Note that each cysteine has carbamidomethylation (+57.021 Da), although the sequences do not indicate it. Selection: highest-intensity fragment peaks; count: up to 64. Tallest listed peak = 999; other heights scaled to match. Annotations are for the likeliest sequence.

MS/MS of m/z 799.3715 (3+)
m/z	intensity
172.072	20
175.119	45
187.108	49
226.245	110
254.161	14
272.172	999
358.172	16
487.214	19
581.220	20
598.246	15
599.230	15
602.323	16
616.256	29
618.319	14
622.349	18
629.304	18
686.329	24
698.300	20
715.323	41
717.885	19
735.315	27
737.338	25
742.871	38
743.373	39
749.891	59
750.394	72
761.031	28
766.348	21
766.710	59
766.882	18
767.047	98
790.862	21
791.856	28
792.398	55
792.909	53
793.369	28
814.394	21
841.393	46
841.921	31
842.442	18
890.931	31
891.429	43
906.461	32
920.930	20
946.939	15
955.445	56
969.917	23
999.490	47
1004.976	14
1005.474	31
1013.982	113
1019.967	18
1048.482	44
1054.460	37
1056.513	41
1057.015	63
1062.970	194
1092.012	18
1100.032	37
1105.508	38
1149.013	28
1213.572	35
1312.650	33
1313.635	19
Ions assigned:
| m/z | ion |
|---|---|
| 272.172 | y2 |
| 1062.970 | b19++ |
| 1013.982 | b19-H3PO4++ |
| 767.047 | parent-H3PO4+++ isotope |
| 1057.015 | y19-H3PO4++ isotope |
| 766.710 | parent-H3PO4+++ |
| 955.445 | y16++ |
| 792.398 | y14-H3PO4++ |
| 187.108 | b2 |
| 999.490 | y18-H3PO4++ |
| 841.393 | y14++ |
| 175.119 | y1 |
| 1048.482 | y18++ |
| 891.429 | y15++ isotope |
| 1056.513 | y19-H3PO4++ |
| 715.323 | b7 |
| 743.373 | y13-H3PO4++ isotope |
| 742.871 | y13-H3PO4++ |
| 1105.508 | y19++ |
| 1100.032 | y20-H3PO4++ |
| 1054.460 | b19-NH3++ |
| 906.461 | y16-H3PO4++ |
| 890.931 | y15++ |
| 616.256 | b6 |
| 791.856 | y13++ |
| 1149.013 | y20++ |
| 793.369 | parent-H2O+++ |
| 735.315 | y12++ |
| 737.338 | y19+++ |
| 686.329 | y12-H3PO4++ |
| 814.394 | b8 |
| 766.348 | y20+++ |
| 698.300 | b7-NH3 |
| 172.072 | int(NG) |
| 487.214 | b5 |
| 1019.967 | y17++ |
| 629.304 | y11-H3PO4++ |
| 602.323 | y5 |
| 358.172 | b4 |
| 598.246 | b6-H2O |
| 599.230 | b6-NH3 |
| 946.939 | y16-NH3++ |
| 254.161 | y2-H2O |
Peptide matches:
1) VSNGEEVVINVS[+79.9663]DKEDSKDPR - 70%
2) VSNGEEVVINVSDKEDS[+79.9663]KDPR - 25%
Precursor neutral mass: 2395.093 Da

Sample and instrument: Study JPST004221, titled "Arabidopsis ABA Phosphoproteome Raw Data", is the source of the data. The sample material stems from Arabidopsis thaliana. Experimental condition: strain: Col-0; genotype: wild type; material: root; treatment: abscisic acid (ABA); dose: 50 µM; time: 0 min; extract: phosphopeptide enrichment (HAMMOC). Proteolysis: trypsin. Acquired on Q Exactive with HCD.